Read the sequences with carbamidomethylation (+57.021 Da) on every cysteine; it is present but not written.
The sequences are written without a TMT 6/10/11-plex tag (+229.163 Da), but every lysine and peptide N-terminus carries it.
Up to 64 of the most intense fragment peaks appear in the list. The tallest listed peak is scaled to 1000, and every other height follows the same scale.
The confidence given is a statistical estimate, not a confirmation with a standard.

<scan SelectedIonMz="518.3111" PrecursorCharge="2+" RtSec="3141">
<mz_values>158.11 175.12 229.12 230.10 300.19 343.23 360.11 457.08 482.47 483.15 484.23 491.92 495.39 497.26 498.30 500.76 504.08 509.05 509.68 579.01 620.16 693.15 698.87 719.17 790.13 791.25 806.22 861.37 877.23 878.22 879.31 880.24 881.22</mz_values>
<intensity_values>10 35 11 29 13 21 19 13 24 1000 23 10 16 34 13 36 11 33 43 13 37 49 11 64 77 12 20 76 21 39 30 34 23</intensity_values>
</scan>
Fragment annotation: 175.12 y1, 693.15 y6, 343.23 b1, 620.16 b3, 719.17 b4, 790.13 b5, 861.37 b6, 509.05 parent-H2O(2+), 791.25 b5+i
Peptide: LNYVAAR (99%)
Modifications: only the fixed ones
Error: +0.1 ppm
Explained intensity: 21%
Bond coverage: 5 of 6
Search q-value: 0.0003
From protein: Catenin alpha-2 (Ctnna2, Q61301)
Position in protein: 186-192
Taxon: Mus musculus
Measured neutral mass: 1034.608 Da

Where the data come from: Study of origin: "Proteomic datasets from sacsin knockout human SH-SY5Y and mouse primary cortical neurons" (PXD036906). The specimen is from Mus musculus. Protease: trypsin. Fragmentation = CID. Low-resolution MS/MS; allow 0.5 m/z on fragment masses.